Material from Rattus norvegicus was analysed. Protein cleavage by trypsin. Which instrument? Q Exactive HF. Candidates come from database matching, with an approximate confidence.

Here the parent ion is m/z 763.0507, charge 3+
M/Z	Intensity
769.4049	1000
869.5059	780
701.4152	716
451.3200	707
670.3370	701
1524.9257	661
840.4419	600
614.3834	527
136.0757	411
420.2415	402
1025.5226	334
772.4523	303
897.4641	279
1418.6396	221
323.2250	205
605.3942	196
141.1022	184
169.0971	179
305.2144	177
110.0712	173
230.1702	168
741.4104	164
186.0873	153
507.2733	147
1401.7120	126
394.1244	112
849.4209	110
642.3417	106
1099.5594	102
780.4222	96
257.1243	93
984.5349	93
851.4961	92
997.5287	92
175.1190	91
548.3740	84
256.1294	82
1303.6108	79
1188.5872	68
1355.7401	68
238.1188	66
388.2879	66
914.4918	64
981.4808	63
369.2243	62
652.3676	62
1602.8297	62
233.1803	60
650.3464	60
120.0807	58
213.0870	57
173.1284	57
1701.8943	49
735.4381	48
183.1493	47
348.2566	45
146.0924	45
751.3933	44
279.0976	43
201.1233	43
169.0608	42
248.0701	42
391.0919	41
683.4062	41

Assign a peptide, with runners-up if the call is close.
(tmtpro)-N(deam)SYVAGQYDDPASYK(tmtpro) [99%]

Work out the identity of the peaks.
* 451.3200 = y1
* 614.3834 = y2
* 701.4152 = y3
* 772.4523 = y4
* 869.5059 = y5
* 984.5349 = y6
* 1099.5594 = y7
* 420.2415 = b1
* 507.2733 = b2
* 670.3370 = b3
* 769.4049 = b4
* 840.4419 = b5
* 897.4641 = b6
* 1025.5226 = b7
* 1188.5872 = b8
* 1303.6108 = b9
* 1418.6396 = b10
* 683.4062 = y3-H2O
* 851.4961 = y5-H2O
* 751.3933 = b4-H2O
* 642.3417 = a3
* 741.4104 = a4
* 997.5287 = a7
* 141.1022 = int. PA-CO
* 169.0971 = int. PA
* 186.0873 = int. GQ
* 213.0870 = int. DP
* 238.1188 = int. PAS-H2O
* 256.1294 = int. PAS
* 257.1243 = int. AGQ
* 279.0976 = int. YD
* 394.1244 = int. YDD
* 136.0757 = Imm-Y
* 305.2144 = cleaved tag

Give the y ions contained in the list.
y1, y2, y3, y4, y5, y6 and y7.

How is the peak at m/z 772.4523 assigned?
m/z 772.4523 is y4: the last 4 residues (ASYK), charge 1+.

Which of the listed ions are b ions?
b1, b2, b3, b4, b5, b6, b7, b8, b9 and b10.

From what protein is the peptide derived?
Glucose-6-phosphate 1-dehydrogenase (G6pdx, P05370), residues 105 to 119.